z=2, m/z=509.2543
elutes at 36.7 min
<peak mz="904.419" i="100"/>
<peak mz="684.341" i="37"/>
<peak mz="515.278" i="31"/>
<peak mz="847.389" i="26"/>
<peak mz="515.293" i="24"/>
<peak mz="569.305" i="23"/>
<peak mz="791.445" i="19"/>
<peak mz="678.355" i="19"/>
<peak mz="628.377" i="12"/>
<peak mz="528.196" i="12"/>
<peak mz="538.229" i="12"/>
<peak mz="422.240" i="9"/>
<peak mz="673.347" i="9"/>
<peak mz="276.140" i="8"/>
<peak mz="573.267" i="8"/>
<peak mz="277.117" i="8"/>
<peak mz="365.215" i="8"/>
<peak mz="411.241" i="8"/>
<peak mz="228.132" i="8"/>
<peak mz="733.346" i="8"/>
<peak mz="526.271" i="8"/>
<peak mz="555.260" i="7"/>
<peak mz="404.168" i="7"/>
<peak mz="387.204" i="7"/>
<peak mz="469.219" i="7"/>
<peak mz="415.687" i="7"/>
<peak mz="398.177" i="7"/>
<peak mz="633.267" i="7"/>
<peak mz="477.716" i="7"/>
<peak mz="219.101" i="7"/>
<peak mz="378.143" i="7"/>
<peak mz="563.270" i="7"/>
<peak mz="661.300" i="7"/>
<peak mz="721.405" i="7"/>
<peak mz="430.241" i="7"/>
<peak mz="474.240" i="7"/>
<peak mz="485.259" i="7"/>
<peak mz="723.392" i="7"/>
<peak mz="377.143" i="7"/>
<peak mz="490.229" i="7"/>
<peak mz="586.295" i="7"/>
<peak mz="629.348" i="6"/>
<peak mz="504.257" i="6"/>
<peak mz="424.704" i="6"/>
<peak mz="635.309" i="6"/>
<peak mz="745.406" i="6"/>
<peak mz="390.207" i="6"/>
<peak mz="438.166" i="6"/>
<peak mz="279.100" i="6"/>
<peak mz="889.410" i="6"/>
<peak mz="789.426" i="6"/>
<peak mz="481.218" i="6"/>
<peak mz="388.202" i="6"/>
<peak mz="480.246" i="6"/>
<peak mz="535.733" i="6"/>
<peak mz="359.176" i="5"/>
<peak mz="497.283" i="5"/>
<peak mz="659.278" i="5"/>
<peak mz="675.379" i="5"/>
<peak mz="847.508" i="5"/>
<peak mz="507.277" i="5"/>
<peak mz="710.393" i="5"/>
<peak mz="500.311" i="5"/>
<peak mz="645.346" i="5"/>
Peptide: IGYDFGFAK [confident]
PTMs: none
Formula: C50H68N10O13
Monoisotopic mass: 1016.4967 Da
Error: -2.6 ppm
Share of listed intensity explained: 32%
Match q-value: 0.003
Protein match: TonB-dependent receptor (CCNA_02048, A0A0H3C9P0)
Species: Caulobacter vibrioides
Precursor neutral mass: 1016.494 Da
Peptide ends: one end was not made by the enzyme
Fragment annotation: {"365.215": "y3 +FAK", "422.240": "y4 +G", "569.305": "y5 +F", "684.341": "y6 +D", "847.389": "y7 +Y", "904.419": "y8 +G", "415.687": "y7-NH3^2+"}

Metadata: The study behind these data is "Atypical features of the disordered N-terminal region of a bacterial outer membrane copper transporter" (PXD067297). Organism: Caulobacter vibrioides NA1000. Sample details: strain: NA1000; medium: PYE. The digestion used trypsin. Spectra were acquired on timsTOF Pro.